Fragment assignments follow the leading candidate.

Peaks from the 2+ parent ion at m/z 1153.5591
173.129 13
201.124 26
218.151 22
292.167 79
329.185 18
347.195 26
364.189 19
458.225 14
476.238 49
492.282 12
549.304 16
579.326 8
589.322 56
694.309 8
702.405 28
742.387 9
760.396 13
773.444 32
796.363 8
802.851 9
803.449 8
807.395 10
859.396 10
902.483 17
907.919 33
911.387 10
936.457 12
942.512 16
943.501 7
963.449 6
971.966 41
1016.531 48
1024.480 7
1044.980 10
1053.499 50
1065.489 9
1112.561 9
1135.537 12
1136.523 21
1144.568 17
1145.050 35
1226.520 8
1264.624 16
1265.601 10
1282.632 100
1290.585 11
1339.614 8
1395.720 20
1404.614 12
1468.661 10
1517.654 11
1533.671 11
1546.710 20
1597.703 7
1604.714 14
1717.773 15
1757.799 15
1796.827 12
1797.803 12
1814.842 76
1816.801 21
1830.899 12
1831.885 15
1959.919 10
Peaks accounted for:
173.129  a2
201.124  b2
218.151  y2
292.167  int(YK)
329.185  y3-H2O
347.195  y3
364.189  b3
458.225  y4-H2O
476.238  y4
492.282  b4
549.304  b5
589.322  y5
694.309  b12-NH3²⁺
702.405  y6
742.387  b7-H2O
760.396  b7
773.444  y7
802.851  b14²⁺
859.396  b15²⁺
902.483  y8
907.919  y16²⁺
911.387  b8
963.449  y17-NH3²⁺
971.966  y17²⁺
1016.531  y9
1024.480  b9
1044.980  b18²⁺
1053.499  y18²⁺
1145.050  p-NH3²⁺
1264.624  y11-H2O
1265.601  y11-NH3
1282.632  y11
1290.585  b11
1395.720  y12
1404.614  b12
1533.671  b13
1546.710  y13
1604.714  b14
1717.773  b15
1757.799  y15
1796.827  y16-H2O
1797.803  y16-NH3
1814.842  y16
1830.899  b16
1959.919  b17
Potential peptides:
1. TVYKGPNC[+47.9847]IEHNEALLEEAK [probable, 90%]
Chemical formula: C98H156N26O36S
Theoretical neutral mass: 2305.0896 Da
Explained intensity: 83%
Organism: Homo sapiens
Stretches of unproven order: T1-V2, P6-N7, E10-H11, A19-K20

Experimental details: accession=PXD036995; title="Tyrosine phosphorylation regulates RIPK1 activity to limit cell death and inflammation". Taxon: Homo sapiens. The study asks how tyrosine phosphorylation of RIPK1 regulates TNF-induced cell death and inflammation. For the proteomics part, Flag-tagged human RIPK1 was overexpressed in HEK293T cells and immunoprecipitated to identify associated proteins, including candidate kinases, by LC-MS/MS of excised gel bands. Sample details: strain: HEK293T; material: cells; genotype: overexpression of Flag-tagged human RIPK1; treatment: anti-Flag pull-down of Flag-RIPK1; extract: anti-Flag immunoprecipitate, in-gel tryptic digest. The proteins had been digested by trypsin. Data were collected with HCD fragmentation on Orbitrap Fusion.